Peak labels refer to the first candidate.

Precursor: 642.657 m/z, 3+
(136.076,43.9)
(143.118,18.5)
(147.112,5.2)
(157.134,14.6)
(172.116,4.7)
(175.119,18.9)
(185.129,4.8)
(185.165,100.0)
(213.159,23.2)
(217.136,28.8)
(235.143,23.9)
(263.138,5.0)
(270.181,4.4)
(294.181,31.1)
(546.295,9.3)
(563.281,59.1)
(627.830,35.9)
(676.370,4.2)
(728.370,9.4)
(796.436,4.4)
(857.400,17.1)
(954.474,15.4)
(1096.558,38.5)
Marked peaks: 147.11 -> y1 +K | 294.18 -> y2 +F | 563.28 -> y5 +PGD | 676.37 -> y6 +L | 1096.56 -> y9 +PWH | 857.40 -> y15++ | 213.16 -> b2 +VI | 270.18 -> b3 +G | 185.17 -> a2
Peptide: VIGIDNSMPWHLPGDFK, strong
Mods: none; Elemental formula: C89H132N22O24S; Monoisotopic mass: 1924.9506 Da; Bond coverage: 7 of 16; Protein match: Dihydrofolate reductase (folA, Q88CP8)

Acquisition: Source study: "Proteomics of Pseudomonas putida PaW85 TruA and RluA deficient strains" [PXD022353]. The material is from Pseudomonas putida KT2440. Sample details: strain: PaW85 (KT2440 isogenic); material: whole cells; genotype: rluA deletion; medium: M9 glucose + casamino acids; time: mid-log phase. Protease for the digest: trypsin. Analysis was carried out on LTQ Orbitrap XL.